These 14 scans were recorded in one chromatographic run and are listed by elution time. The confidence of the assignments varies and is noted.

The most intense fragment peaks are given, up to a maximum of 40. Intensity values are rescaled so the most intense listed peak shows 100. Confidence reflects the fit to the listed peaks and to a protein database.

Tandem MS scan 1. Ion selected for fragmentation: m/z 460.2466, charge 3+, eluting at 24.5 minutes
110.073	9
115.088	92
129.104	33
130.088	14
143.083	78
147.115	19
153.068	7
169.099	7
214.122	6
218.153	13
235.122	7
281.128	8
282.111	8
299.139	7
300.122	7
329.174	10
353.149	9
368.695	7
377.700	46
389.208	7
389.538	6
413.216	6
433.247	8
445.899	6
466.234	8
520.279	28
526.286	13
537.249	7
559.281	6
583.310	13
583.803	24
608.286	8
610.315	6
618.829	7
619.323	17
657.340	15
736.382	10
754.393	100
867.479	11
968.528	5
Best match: AAANT(-18.01)TLPHSSGAAK 80% or AAANTT(-18.01)LPHSSGAAK 10%
Positional isomers that this scan does not fully resolve.
Precursor neutral mass: 1377.718 Da
Ion assignments for the leading candidate:
y(1): 147.115
y(2): 218.153
y(5): 433.247
y(6): 520.279
y(7): 657.340
y(7)++: 329.174
y(8): 754.393
y(8)++: 377.700
y(9): 867.479
y(10): 968.528
y(11)++: 526.286
y(12)++: 583.310
y(12)+++: 389.208
y(13)++: 618.829
b(2): 143.083
b(3): 214.122
y(1)-H2O: 129.104
y(1)-NH3: 130.088
y(8)-H2O: 736.382
y(8)-H2O++: 368.695
y(13)-NH3++: 610.315
a(2): 115.088
internal PH: 235.122
internal NT(-18.01)T-H2O: 281.128
internal NT(-18.01)T: 299.139
internal PHSSGA: 537.249
imm H: 110.073

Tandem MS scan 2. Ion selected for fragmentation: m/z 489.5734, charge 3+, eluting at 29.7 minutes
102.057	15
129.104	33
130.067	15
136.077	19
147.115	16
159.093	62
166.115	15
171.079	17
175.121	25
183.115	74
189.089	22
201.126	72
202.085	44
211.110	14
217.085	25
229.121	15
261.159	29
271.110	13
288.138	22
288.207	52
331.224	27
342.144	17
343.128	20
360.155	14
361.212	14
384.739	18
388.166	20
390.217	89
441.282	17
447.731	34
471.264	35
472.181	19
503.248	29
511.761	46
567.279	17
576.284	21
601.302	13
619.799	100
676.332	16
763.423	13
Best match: EVSEQN(+0.98)GYIDRR 99%
Mods: deamidation on N6 | Formula: C60H95N19O24 | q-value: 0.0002 | Precursor neutral mass: 1465.698 Da
Ion assignments:
y(1): 175.121
y(2): 331.224
y(2)++: 166.115
y(6)++: 390.217
y(7)++: 447.731
y(8)++: 511.761
y(9)++: 576.284
y(10)++: 619.799
b(2): 229.121
y(8)-NH3++: 503.248
y(9)-H2O++: 567.279
b(2)-H2O: 211.110
a(1): 102.057
a(2): 201.126
internal SE-CO: 189.089
internal SE: 217.085
imm Y: 136.077

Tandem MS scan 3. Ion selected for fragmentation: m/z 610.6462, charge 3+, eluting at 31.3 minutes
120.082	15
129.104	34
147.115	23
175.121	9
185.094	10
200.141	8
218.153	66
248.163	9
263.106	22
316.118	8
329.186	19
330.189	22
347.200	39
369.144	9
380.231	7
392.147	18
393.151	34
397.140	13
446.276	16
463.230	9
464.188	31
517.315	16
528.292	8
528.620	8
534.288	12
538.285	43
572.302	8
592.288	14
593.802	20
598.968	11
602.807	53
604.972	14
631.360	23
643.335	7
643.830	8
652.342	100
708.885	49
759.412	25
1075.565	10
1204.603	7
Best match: D(-18.01)NTTIVEGSGDKNAVATR 45% or DNT(-18.01)TIVEGSGDKNAVATR 40%
Positional isomers that this scan does not fully resolve.
Precursor neutral mass: 1828.917 Da
Ion assignments for the leading candidate:
y(1): 175.121
y(4): 446.276
y(5): 517.315
y(6): 631.360
y(7)++: 380.231
y(11): 1075.565
y(11)++: 538.285
y(12): 1204.603
y(12)++: 602.807
y(13)++: 652.342
y(14)++: 708.885
y(15)++: 759.412
y(12)-H2O++: 593.802
y(13)-H2O++: 643.335
y(13)-NH3++: 643.830
b(4)-NH3: 397.140
p-NH3+++: 604.972

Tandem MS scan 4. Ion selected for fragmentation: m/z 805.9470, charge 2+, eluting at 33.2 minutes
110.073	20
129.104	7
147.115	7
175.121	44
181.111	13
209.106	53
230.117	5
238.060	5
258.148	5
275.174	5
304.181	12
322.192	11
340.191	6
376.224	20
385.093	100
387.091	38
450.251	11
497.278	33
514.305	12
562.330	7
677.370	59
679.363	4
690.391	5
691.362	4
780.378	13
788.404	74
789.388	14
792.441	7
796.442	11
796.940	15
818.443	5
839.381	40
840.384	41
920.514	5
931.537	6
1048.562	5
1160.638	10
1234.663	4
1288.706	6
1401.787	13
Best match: HALQTQLQQSVTQK via the M+1 peak 99%
Mods: none | Formula: C68H116N22O23 | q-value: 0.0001 | Precursor neutral mass: 1609.879 Da (M+1 peak)
Ion assignments:
y(1): 147.115
y(2): 275.174
y(3): 376.224
y(5): 562.330
y(6): 690.391
y(7): 818.443
y(8): 931.537
y(10): 1160.638
y(11): 1288.706
y(12): 1401.787
b(2): 209.106
b(3): 322.192
b(4): 450.251
b(6): 679.363
b(7): 792.441
b(8): 920.514
b(9): 1048.562
b(11): 1234.663
y(1)-H2O: 129.104
y(2)-NH3: 258.148
b(3)-H2O: 304.181
a(2): 181.111
p-H2O++: 796.442
p-NH3++: 796.940
imm H: 110.073

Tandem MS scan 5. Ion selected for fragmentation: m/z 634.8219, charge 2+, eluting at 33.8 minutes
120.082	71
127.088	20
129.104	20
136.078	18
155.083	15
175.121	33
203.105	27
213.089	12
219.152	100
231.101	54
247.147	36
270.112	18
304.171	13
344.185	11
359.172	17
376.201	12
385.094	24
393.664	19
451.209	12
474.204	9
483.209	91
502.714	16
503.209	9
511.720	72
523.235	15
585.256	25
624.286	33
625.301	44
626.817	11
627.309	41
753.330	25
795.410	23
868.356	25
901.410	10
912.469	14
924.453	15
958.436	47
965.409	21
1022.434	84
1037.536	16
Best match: TELEGLPDHEK via the M+1 peak 85%
Mods: none | Formula: C54H86N14O21 | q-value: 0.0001 | Precursor neutral mass: 1267.629 Da (M+1 peak)
Ion assignments:
y(5): 625.301
y(7): 795.410
y(8): 924.453
y(9): 1037.536
b(2): 231.101
b(3): 344.185
y(1)-H2O: 129.104
b(2)-H2O: 213.089
a(2): 203.105

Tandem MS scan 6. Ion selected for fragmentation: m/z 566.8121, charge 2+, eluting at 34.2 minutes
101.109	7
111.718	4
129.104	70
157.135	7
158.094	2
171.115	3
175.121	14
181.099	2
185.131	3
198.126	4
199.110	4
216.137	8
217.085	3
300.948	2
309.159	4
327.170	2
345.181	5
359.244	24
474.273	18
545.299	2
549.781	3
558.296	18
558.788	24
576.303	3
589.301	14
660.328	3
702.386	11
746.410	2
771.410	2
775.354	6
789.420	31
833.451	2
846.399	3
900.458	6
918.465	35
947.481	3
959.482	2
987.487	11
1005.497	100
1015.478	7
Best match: ALNSGISDQVK via the M+1 peak 75%
Precursor neutral mass: 1131.610 Da (M+1 peak)
Ion assignments:
y(5): 576.303
y(7): 746.410
y(8): 833.451
y(9): 947.481
b(2): 185.131
y(1)-H2O: 129.104
y(5)-H2O: 558.296
a(2): 157.135
imm K: 101.109

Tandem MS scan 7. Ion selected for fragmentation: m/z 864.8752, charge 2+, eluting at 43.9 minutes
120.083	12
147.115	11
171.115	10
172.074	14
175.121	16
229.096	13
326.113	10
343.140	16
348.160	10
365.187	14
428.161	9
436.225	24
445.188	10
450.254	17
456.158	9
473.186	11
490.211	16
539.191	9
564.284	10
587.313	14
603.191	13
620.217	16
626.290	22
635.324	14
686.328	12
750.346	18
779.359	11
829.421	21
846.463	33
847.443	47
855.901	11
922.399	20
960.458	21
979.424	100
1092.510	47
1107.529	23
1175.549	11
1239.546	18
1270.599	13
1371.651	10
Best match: NGGNFM(+15.99)IGGDDAQAW(+31.99)K 90%
Mods: oxidation on M6 and dioxidation on W15 | Formula: C72H105N21O27S | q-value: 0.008 | Precursor neutral mass: 1727.736 Da
Ion assignments:
y(1): 147.115
y(2): 365.187
y(3): 436.225
y(4): 564.284
y(5): 635.324
y(6): 750.346
y(8): 922.399
y(9): 979.424
y(10): 1092.510
y(11): 1239.546
b(2): 172.074
b(3): 229.096
b(4): 343.140
b(5): 490.211
y(2)-NH3: 348.160
y(11)-CH4SO: 1175.549
b(4)-NH3: 326.113
b(5)-NH3: 473.186
b(6)-NH3: 620.217
internal IG: 171.115
imm F: 120.083

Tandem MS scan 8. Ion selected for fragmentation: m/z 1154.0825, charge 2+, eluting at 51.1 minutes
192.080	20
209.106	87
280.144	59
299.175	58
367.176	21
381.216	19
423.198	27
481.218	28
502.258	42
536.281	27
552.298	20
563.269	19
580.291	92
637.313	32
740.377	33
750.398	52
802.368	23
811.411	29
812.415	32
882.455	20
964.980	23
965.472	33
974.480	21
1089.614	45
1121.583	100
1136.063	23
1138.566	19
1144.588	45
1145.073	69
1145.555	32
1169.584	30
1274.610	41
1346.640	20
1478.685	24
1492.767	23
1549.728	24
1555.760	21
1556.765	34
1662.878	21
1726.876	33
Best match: AHASNVGISSNVSQAAAGFLM(+15.99)EK via the M+2 peak 55% or AHASNVGISSN(+0.98)VSQAAAGFLM(+15.99)EK via the M+1 peak 35% or AHASNVGISSNVSQ(+0.98)AAAGFLM(+15.99)EK via the M+1 peak 10%
A deamidated peptide is hard to tell from a heavier isotope of the unmodified one.
Precursor neutral mass: 2306.150 Da (M+2 peak)
Ion assignments for the leading candidate:
y(3): 423.198
y(4): 536.281
y(6): 740.377
y(7): 811.411
y(8): 882.455
y(15): 1555.760
b(2): 209.106
b(3): 280.144
b(4): 367.176
b(5): 481.218
b(6): 580.291
b(7): 637.313
b(8): 750.398
b(6)-NH3: 563.269
a(6): 552.298
y(7) isotope: 812.415
y(15) isotope: 1556.765

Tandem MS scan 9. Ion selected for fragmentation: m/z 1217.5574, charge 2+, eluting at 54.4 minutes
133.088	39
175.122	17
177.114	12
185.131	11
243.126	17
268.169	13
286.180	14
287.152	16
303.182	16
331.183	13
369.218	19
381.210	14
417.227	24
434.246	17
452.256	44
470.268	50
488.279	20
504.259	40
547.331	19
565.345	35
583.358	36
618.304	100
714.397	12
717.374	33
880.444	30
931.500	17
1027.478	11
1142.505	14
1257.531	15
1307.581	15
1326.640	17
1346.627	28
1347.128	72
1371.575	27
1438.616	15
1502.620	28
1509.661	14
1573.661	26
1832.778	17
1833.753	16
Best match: ALTTTIMQAMNDDM(+15.99)YVNSNQR via the M+1 peak 95% or ALTTTIMQ(+0.98)AMNDDM(+15.99)YVNSNQR 5%
A deamidated peptide is hard to tell from a heavier isotope of the unmodified one.
Mods: oxidation on M14 | Formula: C98H161N29O37S3 | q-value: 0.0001 | Precursor neutral mass: 2433.100 Da (M+1 peak)
Ion assignments for the leading candidate:
y(1): 175.122
y(2): 303.182
y(3): 417.227
y(4): 504.259
y(5): 618.304
y(6): 717.374
y(7): 880.444
y(8): 1027.478
y(9): 1142.505
y(10): 1257.531
y(11): 1371.575
y(12): 1502.620
y(13): 1573.661
y(15): 1832.778
b(2): 185.131
b(3): 286.180
b(5): 488.279
b(9): 931.500
y(11)-CH4SO: 1307.581
y(12)-CH4SO: 1438.616
y(13)-CH4SO: 1509.661
b(3)-H2O: 268.169
b(4)-H2O: 369.218
b(5)-H2O: 470.268
b(6)-H2O: 583.358
b(7)-H2O: 714.397

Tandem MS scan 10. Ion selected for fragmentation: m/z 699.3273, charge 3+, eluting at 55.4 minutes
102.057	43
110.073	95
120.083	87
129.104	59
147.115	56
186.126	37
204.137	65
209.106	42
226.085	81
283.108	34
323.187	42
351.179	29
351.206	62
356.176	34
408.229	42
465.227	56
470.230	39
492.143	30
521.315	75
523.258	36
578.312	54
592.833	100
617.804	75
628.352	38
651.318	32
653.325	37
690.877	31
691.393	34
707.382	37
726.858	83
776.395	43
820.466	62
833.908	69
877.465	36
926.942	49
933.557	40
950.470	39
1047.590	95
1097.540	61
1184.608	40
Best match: ENGEDVFAHFS(+27.99)AIQGDGFK 85%
Mods: formylation on S11 | Formula: C93H130N24O32 | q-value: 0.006 | Precursor neutral mass: 2094.960 Da
Ion assignments:
y(1): 147.115
y(3): 351.206
y(5): 523.258
y(6): 651.318
y(9): 950.470
y(10): 1097.540
y(11)++: 617.804
y(12)++: 653.325
y(13)++: 726.858
y(14)++: 776.395
y(15)++: 833.908
y(17)++: 926.942
y(1)-H2O: 129.104
b(2)-H2O: 226.085
b(3)-H2O: 283.108
a(1): 102.057
internal AH: 209.106
internal FAH: 356.176
imm H: 110.073
imm F: 120.083

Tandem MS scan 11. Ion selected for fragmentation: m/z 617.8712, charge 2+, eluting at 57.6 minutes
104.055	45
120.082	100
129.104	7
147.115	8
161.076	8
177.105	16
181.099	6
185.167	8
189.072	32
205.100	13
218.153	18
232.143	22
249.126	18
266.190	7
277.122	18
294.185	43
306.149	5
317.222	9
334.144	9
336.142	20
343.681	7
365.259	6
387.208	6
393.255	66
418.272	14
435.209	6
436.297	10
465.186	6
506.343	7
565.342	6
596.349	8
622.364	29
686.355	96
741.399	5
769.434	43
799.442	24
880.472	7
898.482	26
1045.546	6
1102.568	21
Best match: no peptide assigned
Precursor neutral mass: 1233.728 Da

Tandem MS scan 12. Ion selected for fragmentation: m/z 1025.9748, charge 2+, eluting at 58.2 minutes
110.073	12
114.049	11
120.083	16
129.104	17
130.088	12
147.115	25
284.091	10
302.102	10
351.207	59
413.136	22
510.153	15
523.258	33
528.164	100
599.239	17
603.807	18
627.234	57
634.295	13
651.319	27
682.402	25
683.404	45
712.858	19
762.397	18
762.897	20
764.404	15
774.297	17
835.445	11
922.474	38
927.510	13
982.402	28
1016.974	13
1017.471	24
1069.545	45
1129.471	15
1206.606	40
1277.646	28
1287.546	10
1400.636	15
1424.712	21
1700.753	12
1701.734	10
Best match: EN(-17.03)GEDVFAHFSAIQGDGFK 70%
Precursor neutral mass: 2049.935 Da
Ion assignments:
y(1): 147.115
y(3): 351.207
y(5): 523.258
y(6): 651.319
y(7): 764.404
y(8): 835.445
y(9): 922.474
y(10): 1069.545
y(11): 1206.606
y(11)++: 603.807
y(12): 1277.646
y(13): 1424.712
y(13)++: 712.858
y(14)++: 762.397
b(3): 284.091
b(4): 413.136
b(5): 528.164
b(6): 627.234
b(7): 774.297
b(9): 982.402
b(10): 1129.471
b(12): 1287.546
b(13): 1400.636
b(16): 1700.753
y(1)-H2O: 129.104
y(1)-NH3: 130.088
y(6)-NH3: 634.295
b(5)-H2O: 510.153
a(6): 599.239
p-H2O++: 1016.974
internal GED: 302.102
imm H: 110.073
imm F: 120.083
y(14)++ isotope: 762.897
p-H2O++ isotope: 1017.471

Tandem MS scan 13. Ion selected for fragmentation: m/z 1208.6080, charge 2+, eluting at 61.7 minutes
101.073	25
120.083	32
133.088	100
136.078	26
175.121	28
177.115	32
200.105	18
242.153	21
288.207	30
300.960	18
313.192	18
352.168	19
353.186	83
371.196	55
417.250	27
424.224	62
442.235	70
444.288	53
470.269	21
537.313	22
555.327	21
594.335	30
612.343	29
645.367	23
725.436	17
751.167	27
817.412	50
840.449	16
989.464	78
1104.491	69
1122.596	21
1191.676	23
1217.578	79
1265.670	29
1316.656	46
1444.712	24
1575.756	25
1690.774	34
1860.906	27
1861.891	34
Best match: ELQALGLDMQVLDGDGDEVELR via the M+1 peak 99%
Mods: none | Formula: C101H167N27O39S | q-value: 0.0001 | Precursor neutral mass: 2415.201 Da (M+1 peak)
Ion assignments:
y(1): 175.121
y(2): 288.207
y(3): 417.250
y(5): 645.367
y(7): 817.412
y(9): 989.464
y(10): 1104.491
y(11): 1217.578
y(12): 1316.656
y(13): 1444.712
y(14): 1575.756
y(15): 1690.774
y(17): 1860.906
b(3): 371.196
b(4): 442.235
b(5): 555.327
b(6): 612.343
b(7): 725.436
b(8): 840.449
b(3)-H2O: 353.186
b(4)-H2O: 424.224
b(5)-H2O: 537.313
b(6)-H2O: 594.335
internal QA: 200.105
internal LQ: 242.153
internal LQA: 313.192
imm Q: 101.073

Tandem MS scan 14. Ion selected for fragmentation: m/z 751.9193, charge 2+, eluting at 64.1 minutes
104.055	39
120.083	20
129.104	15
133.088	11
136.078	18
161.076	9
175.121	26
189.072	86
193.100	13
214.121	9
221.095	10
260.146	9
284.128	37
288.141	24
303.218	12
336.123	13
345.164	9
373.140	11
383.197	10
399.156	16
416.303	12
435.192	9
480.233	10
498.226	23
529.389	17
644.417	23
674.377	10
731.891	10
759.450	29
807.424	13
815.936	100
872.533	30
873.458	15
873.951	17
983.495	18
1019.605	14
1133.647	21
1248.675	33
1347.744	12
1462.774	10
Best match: PMIHGRHVEIASR 25%
Precursor neutral mass: 1501.824 Da
Ion assignments:
y(1): 175.121
y(6): 674.377
imm M: 104.055

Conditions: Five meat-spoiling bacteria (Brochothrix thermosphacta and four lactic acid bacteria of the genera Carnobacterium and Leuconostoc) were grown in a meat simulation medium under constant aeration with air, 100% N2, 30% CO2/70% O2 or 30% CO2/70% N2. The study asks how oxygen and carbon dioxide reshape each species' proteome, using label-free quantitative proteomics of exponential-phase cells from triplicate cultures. Sample conditions: material: bacterial cells; medium: meat simulation medium; time: exponential growth phase. The peptides result from digestion with trypsin. Recorded with HCD fragmentation (instrument: Q Exactive HF-X).